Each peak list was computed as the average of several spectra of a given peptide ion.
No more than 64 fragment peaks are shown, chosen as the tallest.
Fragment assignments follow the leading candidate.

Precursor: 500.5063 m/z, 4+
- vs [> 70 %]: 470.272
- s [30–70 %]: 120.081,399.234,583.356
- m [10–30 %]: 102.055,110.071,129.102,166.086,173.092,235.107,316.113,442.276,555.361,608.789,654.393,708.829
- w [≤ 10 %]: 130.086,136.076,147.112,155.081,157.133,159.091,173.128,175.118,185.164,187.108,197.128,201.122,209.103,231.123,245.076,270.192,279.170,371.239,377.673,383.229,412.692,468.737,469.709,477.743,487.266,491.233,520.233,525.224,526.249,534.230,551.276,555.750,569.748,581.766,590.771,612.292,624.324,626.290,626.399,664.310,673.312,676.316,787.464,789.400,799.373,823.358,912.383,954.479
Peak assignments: immonium E at 102.055, immonium H at 110.071, immonium F at 120.081, y1 at 166.086, int. HA at 209.103, int. FS at 235.107, int. ED at 245.076, b2 at 270.192, y2 at 279.170, int. AED at 316.113, a3 at 371.239, b3 at 399.234, a4 at 442.276, y8-18^2 at 468.737, b4 at 470.272, y8^2 at 477.743, y4 at 487.266, y9^2 at 551.276, a5 at 555.361, b5 at 583.356, y10^2 at 608.789, y5 at 624.324, a6 at 626.399, b6 at 654.393, y11-18^2 at 664.310, y11^2 at 673.312, y12^2 at 708.829, y8 at 954.479
Proposed sequence: RIEALAEDFSDKHHALF
Reliability: 0.99
PTMs: none
Theoretical neutral mass: 1997.9959 Da
Matched intensity: 67%
Source protein: Glutamine--fructose-6-phosphate aminotransferase [isomerizing] (glmS, P17169)
Position in protein: 454-470
Order taken from the database: R1-I2, S10-K12, H14-A15

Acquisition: Derived from Escherichia coli. Fragmented by HCD.